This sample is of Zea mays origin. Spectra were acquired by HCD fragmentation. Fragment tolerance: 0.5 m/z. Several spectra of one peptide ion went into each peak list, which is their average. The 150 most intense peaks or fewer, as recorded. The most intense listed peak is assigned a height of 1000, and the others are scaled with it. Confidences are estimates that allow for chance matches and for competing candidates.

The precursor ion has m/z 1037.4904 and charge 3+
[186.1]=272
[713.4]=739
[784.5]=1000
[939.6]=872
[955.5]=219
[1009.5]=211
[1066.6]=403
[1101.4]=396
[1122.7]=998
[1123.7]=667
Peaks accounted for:
b2-17	186.1
y7	713.4
y8	784.5
y23-98^2+	1101.4
y12	1122.7
y12 iso1	1123.7
Candidates:
#1 SDAEPAAVAAPAPETKS(+79.97)DAEPAAVAAPAPETK [0.40]
#2 SDAEPAAVAAPAPET(+79.97)KSDAEPAAVAAPAPETK [0.15]
#3 none of these [0.45]
Localization is not certain.